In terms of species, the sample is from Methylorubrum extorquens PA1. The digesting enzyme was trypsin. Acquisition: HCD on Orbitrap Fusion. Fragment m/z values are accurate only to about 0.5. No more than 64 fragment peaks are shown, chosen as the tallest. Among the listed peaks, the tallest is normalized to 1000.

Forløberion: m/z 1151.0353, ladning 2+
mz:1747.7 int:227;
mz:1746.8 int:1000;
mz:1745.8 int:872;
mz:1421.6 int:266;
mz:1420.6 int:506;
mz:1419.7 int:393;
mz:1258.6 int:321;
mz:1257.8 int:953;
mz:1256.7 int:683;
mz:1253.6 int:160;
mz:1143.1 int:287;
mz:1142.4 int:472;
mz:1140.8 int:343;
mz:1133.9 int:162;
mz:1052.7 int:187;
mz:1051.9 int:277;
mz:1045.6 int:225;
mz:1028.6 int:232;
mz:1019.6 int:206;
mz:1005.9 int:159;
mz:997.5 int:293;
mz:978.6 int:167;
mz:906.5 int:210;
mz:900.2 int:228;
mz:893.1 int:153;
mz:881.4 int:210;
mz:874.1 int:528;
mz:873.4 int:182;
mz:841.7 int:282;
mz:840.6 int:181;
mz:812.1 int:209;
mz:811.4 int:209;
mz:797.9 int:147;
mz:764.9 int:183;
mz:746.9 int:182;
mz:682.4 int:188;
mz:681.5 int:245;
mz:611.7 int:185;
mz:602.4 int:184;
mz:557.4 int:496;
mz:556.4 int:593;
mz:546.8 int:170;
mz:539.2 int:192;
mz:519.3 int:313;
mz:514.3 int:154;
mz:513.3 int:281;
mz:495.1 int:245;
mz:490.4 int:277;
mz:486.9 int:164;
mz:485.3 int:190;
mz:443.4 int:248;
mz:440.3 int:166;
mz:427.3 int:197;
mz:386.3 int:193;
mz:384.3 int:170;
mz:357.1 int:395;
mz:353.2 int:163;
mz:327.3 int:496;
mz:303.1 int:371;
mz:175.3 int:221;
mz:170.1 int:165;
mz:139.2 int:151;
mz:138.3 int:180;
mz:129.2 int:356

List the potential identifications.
{"AKWGLPNDYPMTSASYSEQR": "near certain"}

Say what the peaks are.
| m/z | ion |
|---|---|
| 1746.8 | y15+ isotope |
| 1745.8 | y15+ |
| 1256.7 | y11+ |
| 556.4 | b5+ |
| 1142.4 | precursor-H2O++ |
| 1419.7 | y12+ |
| 303.1 | y2+ |
| 519.3 | y4+ |
| 1051.9 | y18++ |
| 443.4 | b4+ |
| 1028.6 | y9+ or b9-NH3+ |
| 1045.6 | b9+ |
| 175.3 | y1+ |
| 386.3 | b3+ |
| 539.2 | b5-NH3+ |
| 873.4 | y15++ |
| 840.6 | y7+ |

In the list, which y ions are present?
y1, y2, y4, y7, y11, y12, y15 and y18.

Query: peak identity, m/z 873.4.
m/z 873.4 is labelled y15++, which refers to the last 15 residues (PNDYPMTSASYSEQR), charge 2+.

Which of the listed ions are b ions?
b3, b4, b5 and b9.

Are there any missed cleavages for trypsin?
Missed cleavages: 1; C-terminal to K2.